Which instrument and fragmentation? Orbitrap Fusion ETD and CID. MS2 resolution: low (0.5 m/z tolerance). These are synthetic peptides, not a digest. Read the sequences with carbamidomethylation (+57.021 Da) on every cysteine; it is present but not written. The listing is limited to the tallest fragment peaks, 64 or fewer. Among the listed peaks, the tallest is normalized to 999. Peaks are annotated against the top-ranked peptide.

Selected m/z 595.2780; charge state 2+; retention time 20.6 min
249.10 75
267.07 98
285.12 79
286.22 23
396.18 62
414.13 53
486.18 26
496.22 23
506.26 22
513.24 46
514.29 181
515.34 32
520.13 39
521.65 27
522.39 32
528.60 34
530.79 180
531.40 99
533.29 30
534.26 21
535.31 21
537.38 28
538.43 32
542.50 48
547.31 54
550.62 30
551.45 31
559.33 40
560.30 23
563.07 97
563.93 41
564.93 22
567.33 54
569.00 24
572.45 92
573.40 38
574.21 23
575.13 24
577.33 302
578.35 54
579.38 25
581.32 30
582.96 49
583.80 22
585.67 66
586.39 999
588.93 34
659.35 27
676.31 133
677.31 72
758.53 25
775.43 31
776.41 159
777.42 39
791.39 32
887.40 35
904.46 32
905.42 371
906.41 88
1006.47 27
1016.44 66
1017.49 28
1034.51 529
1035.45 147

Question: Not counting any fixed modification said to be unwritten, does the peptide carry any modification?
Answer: No, nothing to report.

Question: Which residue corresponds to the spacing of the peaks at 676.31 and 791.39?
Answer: Here the gap is 115.08, a match for aspartate (D) with its residue mass of 115.03.

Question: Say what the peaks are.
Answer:
m/z 267.07: y2-H2O
m/z 285.12: y2
m/z 414.13: y3
m/z 496.22: b4-H2O
m/z 513.24: y4
m/z 514.29: b4
m/z 515.34: b4 13C
m/z 530.79: y8(2+)
m/z 586.39: precursor-H2O(2+)
m/z 659.35: b5-H2O
m/z 676.31: y5
m/z 776.41: b6
m/z 777.42: b6 13C
m/z 791.39: y6
m/z 887.40: b7-H2O
m/z 904.46: y7
m/z 905.42: b7
m/z 906.41: b7 13C
m/z 1006.47: a8
m/z 1016.44: b8-H2O
m/z 1034.51: b8
m/z 1035.45: b8 13C

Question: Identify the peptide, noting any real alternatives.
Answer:
1. ERLDYVEEH (confidence 99%)